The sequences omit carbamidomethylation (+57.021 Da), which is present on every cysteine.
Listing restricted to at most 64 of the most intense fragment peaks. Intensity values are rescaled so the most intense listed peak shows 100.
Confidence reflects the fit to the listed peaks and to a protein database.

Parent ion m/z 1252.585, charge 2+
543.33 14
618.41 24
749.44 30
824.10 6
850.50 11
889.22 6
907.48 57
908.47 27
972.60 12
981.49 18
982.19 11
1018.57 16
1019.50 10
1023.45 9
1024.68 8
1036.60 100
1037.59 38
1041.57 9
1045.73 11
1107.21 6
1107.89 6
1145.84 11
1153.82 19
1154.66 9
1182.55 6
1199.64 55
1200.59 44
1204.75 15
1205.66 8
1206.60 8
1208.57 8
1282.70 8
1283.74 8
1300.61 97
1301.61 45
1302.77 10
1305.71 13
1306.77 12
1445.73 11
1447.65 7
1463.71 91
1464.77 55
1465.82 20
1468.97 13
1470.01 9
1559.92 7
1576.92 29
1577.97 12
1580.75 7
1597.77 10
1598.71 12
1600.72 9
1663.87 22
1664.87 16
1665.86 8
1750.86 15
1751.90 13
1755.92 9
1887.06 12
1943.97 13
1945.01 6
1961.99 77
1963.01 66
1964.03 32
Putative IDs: {"VVSEQPNSSLYTYEGTMTLNDR": "99%"}
Elemental formula: C106H166N28O40S | Calculated monoisotopic mass: 2503.1537 Da | Share of listed intensity explained: 85% | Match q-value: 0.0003 | From protein: Phospholipid-transporting ATPase DRS2 (DRS2, P39524) | Residues: 370-391 | Organism: Saccharomyces cerevisiae | Order taken from the database: S3-E4, P6-N7, T18-R22
Assignments:
1036.60 y9
1300.61 y11
1463.71 y12
1961.99 y17
1963.01 y17 iso1
907.48 y8
1464.77 y12 iso1
1199.64 y10
1301.61 y11 iso1
1200.59 y10 iso1
1037.59 y9 iso1
749.44 y6
1576.92 y13
908.47 y8 iso1
618.41 y5
1663.87 y14
1153.82 y20^2
981.49 y17^2
1664.87 y14 iso1
1018.57 y9-H2O
1750.86 y15
1204.75 b11
543.33 b5
1943.97 y17-H2O
1305.71 b12
1751.90 y15 iso1
1887.06 b17
1598.71 b14 iso1
1306.77 b12 iso1
1577.97 y13 iso1
972.60 y17-H2O^2
1445.73 y12-H2O
1045.73 y18^2
850.50 y7
1597.77 b14
1023.45 b10-H2O
1041.57 b10
1755.92 b16
1205.66 b11 iso1
1283.74 y11-NH3
1282.70 y11-H2O
1580.75 b14-NH3
1559.92 y13-NH3
1182.55 y10-NH3

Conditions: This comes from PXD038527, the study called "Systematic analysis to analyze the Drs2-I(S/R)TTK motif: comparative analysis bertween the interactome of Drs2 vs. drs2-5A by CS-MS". The sample was obtained from Saccharomyces cerevisiae. Cryogenic lysis, DSSO crosslinking, GFP-Trap pull-down with stringent urea washes, on-bead reduction, alkylation and trypsin digestion, desalting; nanoLC C18 reversed-phase on LTQ-Orbitrap Velos Pro, positive mode, DDA top-20 CID. Sample details: material: cells; treatment: DSSO crosslinking 2.5 mM; extract: GFP-Trap pull-down. Protease for the digest: trypsin. Instrument: LTQ Orbitrap Velos; fragmentation: CID. Fragments were measured at unit resolution, so match them within 0.5 m/z.